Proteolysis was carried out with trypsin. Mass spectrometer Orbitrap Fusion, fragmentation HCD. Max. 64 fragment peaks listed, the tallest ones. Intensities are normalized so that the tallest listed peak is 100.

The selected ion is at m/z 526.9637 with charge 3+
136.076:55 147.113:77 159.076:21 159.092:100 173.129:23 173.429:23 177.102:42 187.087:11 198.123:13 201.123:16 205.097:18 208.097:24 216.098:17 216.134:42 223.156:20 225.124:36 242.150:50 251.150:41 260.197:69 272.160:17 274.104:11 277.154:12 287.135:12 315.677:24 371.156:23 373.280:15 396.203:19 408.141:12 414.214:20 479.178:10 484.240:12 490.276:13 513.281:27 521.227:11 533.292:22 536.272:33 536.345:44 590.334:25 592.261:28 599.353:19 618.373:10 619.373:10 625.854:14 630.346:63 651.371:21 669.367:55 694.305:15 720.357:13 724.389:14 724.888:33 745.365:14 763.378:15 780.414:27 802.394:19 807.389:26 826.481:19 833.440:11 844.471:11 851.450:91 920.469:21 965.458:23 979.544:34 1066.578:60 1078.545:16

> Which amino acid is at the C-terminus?
Lysine, symbol K.

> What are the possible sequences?
- LQSALSKAEDYLIK, probability 99%

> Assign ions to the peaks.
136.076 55 Y immonium
147.113 77 y(1)
159.076 21 internal SA
159.092 100 ?
173.129 23 internal LS-CO
173.429 23 ?
177.102 42 ?
187.087 11 ?
198.123 13 internal SK-H2O
201.123 16 internal LS
205.097 18 ?
208.097 24 ?
216.098 17 internal QS
216.134 42 internal SK
223.156 20 ?
225.124 36 b(2)-NH3
242.150 50 b(2)
251.150 41 ?
260.197 69 y(2)
272.160 17 internal SAL
274.104 11 ?
277.154 12 internal YL
287.135 12 internal QSA
315.677 24 ?
371.156 23 ?
373.280 15 y(3)
396.203 19 ?
408.141 12 internal EDY
414.214 20 ?
479.178 10 internal AEDY
484.240 12 ?
490.276 13 y(8)^2
513.281 27 ?
521.227 11 internal EDYL
533.292 22 ?
536.272 33 ?
536.345 44 y(4)
590.334 25 y(10)^2
592.261 28 ?
599.353 19 ?
618.373 10 ?
619.373 10 ?
625.854 14 y(11)^2
630.346 63 ?
651.371 21 y(5)
669.367 55 y(12)^2
694.305 15 ?
720.357 13 ?
724.389 14 y(13)-H2O^2
724.888 33 y(13)-NH3^2
745.365 14 ?
763.378 15 ?
780.414 27 y(6)
802.394 19 ?
807.389 26 ?
826.481 19 ?
833.440 11 y(7)-H2O
844.471 11 ?
851.450 91 y(7)
920.469 21 ?
965.458 23 ?
979.544 34 y(8)
1066.578 60 y(9)
1078.545 16 ?

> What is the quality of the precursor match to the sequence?
Calculated m/z 526.9628 implies an error of +1.8 ppm.

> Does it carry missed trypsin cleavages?
n = 1; after K7.

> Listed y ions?
y1, y2, y3, y4, y5, y6, y7, y8, y9, y10, y11 and y12.